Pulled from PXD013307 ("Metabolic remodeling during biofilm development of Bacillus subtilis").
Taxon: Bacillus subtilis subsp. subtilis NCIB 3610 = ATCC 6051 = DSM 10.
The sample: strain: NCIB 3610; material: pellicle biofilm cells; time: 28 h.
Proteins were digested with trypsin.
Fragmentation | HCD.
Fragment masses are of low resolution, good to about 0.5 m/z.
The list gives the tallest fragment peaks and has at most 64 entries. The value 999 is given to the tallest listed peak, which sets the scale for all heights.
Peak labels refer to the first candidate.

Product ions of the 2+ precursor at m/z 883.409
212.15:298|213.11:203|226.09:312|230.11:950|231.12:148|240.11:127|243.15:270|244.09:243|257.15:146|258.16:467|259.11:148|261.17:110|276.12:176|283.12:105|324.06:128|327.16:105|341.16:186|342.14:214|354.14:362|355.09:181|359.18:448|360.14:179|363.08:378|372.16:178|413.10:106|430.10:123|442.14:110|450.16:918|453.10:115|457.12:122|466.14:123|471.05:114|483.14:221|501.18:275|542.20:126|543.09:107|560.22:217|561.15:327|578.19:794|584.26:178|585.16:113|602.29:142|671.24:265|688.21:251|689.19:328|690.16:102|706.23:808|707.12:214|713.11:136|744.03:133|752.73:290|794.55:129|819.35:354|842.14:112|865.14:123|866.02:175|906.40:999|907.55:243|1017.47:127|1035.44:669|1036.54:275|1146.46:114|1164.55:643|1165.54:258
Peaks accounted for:
276.12,y2 +EK
363.08,y3 +S
450.16,y4 +S
578.19,y5 +Q
706.23,y6 +Q
819.35,y7 +I
906.40,y8 +S
1035.44,y9 +E
1164.55,y10 +E
244.09,b3 +AAT
372.16,b4 +Q
501.18,b5 +E
602.29,b6 +T
560.22,y5-H2O
561.15,y5-NH3
1017.47,y9-H2O
1146.46,y10-H2O
226.09,b3-H2O
354.14,b4-H2O
483.14,b5-H2O
584.26,b6-H2O
707.12,y6 13C
907.55,y8 13C
1036.54,y9 13C
1165.54,y10 13C
Ranked matches:
#1 AATQETEESIQQSSEK (secure)
Modifications: none
Formula: C70H116N20O33
Monoisotopic mass: 1764.8014 Da
Bonds covered: 12 of 15
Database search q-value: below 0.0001
Species: Bacillus subtilis
Stretches of unproven order: A1-T3, E15-K16